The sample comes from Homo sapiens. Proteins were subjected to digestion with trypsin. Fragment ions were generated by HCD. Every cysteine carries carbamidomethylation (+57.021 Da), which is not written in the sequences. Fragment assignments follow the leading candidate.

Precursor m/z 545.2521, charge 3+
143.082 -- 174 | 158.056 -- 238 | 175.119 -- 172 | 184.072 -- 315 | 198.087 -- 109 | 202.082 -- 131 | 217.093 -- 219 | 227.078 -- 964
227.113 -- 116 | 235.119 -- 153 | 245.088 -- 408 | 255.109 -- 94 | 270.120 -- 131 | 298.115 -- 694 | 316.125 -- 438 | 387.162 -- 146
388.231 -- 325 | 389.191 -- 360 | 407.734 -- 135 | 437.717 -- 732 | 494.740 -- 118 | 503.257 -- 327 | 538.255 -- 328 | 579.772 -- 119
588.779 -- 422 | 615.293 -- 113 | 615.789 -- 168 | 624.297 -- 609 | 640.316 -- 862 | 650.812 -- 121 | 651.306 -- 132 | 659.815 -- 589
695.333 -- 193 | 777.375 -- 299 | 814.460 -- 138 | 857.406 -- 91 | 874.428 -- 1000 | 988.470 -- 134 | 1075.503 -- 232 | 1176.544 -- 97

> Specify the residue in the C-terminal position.
R (arginine).

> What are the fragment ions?
143.08 [AA internal], 158.06 [b2], 175.12 [y1], 184.07 [SN-H2O internal], 202.08 [SN internal], 217.09 [a3], 227.08 [b3-H2O], 235.12 [PH internal], 245.09 [b3], 298.12 [b4-H2O], 316.13 [b4], 387.16 [b5], 388.23 [y3], 389.19 [y6^2], 437.72 [y7^2], 494.74 [y8^2], 503.26 [y4], 538.26 [y9^2], 579.77 [y10-H2O^2], 588.78 [y10^2], 615.29 [y11-H2O^2], 615.79 [y11-NH3^2], 624.30 [y11^2], 640.32 [y5], 650.81 [y12-H2O^2], 651.31 [y12-NH3^2], 659.82 [y12^2], 695.33 [y13^2], 777.38 [y6], 857.41 [y7-NH3], 874.43 [y7], 988.47 [y8], 1075.50 [y9], 1176.54 [y10]

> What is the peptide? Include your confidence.
1. (carb)-GGSAAATSNPHHDNVR	99%

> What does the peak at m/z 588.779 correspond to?
The signal at m/z 588.779 corresponds to y10^2, namely the last 10 residues (TSNPHHDNVR), charge 2+.

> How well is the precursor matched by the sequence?
The error is -0.5 ppm relative to the theoretical m/z of 545.2524.

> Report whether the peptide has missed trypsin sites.
No missed sites.

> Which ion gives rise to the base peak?
The identity of the m/z 874.428 peak is y7: the last 7 residues (PHHDNVR), charge 1+.